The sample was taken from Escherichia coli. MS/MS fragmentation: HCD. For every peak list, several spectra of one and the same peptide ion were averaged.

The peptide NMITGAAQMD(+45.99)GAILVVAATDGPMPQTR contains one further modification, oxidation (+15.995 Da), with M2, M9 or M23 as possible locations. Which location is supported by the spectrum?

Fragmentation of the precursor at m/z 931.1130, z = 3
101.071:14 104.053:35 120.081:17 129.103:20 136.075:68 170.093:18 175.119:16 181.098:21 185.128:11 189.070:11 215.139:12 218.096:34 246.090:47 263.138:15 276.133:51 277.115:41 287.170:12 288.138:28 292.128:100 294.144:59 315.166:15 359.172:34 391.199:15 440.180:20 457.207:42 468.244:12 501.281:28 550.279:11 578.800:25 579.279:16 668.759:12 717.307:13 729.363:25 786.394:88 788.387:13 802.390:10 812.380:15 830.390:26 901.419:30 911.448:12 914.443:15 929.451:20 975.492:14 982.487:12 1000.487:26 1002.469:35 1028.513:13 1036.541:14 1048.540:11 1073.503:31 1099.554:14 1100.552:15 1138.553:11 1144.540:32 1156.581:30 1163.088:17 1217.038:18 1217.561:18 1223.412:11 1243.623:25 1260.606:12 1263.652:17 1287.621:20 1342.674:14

b(2) at 246.090 and b(3) at 359.172 can be explained by M9 but not by M2. y(7) at 786.394, y(9) at 1002.469 and y(11) at 1144.540 will fit M9 but will not fit M23. The site is M9: NMITGAAQM(+15.99)D(+45.99)GAILVVAATDGPMPQTR.

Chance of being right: 98%
Peak assignments: y(1) (175.119), y(4) (501.281), y(6) (729.363), y(7) (786.394), y(8) (901.419), y(9) (1002.469), y(10) (1073.503), y(11) (1144.540), y(12) (1243.623), y(13) (1342.674), y(18) 2+ (929.451), b(2) (246.090), b(3) (359.172), a(2) (218.096), immonium Q (101.071), immonium M (104.053)